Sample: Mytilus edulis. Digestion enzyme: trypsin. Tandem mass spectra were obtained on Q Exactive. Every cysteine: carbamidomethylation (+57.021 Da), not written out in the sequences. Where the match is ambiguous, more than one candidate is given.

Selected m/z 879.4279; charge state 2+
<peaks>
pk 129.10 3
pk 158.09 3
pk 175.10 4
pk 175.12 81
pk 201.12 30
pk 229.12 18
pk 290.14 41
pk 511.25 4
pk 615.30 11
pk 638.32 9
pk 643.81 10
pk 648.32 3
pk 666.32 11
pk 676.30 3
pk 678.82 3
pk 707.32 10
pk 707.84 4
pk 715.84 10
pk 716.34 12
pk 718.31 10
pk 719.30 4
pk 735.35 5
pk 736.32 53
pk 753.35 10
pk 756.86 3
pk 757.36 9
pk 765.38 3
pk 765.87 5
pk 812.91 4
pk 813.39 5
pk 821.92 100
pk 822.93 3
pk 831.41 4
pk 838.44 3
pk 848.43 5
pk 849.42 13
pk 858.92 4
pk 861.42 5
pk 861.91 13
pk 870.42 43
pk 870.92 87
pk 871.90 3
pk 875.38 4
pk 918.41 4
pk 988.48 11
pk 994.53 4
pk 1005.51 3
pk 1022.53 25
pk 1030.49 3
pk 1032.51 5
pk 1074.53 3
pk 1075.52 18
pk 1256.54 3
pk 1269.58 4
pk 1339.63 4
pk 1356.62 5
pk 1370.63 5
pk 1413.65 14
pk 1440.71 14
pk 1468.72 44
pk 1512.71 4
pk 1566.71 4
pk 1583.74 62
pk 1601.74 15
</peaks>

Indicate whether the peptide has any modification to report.
No, none to report.

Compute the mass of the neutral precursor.
It comes to 1756.841 Da, via (m/z − 1.00728) × 2.

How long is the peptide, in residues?
Residues: 16.

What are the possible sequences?
DIVGSGHSIRPGYEDR
Estimated probability: 0.99
Runners-up: -

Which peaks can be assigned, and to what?
m/z 158.09: y1-NH3
m/z 175.12: y1
m/z 201.12: a2
m/z 229.12: b2
m/z 290.14: y2
m/z 511.25: b6-H2O
m/z 615.30: y10++
m/z 638.32: a7
m/z 643.81: y11++
m/z 666.32: b7
m/z 678.82: y12-NH3++
m/z 707.32: y13-NH3++
m/z 715.84: y13++
m/z 716.34: y13++ 13C
m/z 718.31: y6-H2O
m/z 719.30: y6-NH3
m/z 735.35: b8-H2O
m/z 736.32: y6
m/z 753.35: b8
m/z 756.86: y14-NH3++
m/z 765.38: y14++
m/z 765.87: y14++ 13C
m/z 812.91: y15-H2O++
m/z 821.92: y15++
m/z 848.43: b9-H2O
m/z 870.42: precursor-H2O++
m/z 870.92: precursor-NH3++
m/z 988.48: y8-NH3
m/z 994.53: a10
m/z 1005.51: y8
m/z 1022.53: b10
m/z 1074.53: y9-H2O
m/z 1075.52: y9-NH3
m/z 1356.62: y12-NH3
m/z 1413.65: y13-NH3
m/z 1440.71: a14
m/z 1468.72: b14
m/z 1512.71: y14-NH3
m/z 1566.71: b15-NH3
m/z 1583.74: b15

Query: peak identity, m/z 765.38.
That peak, m/z 765.38, is y14++: the last 14 residues (VGSGHSIRPGYEDR), charge 2+.

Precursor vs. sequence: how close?
Compared with the calculated m/z (879.4319), the error amounts to -4.6 ppm.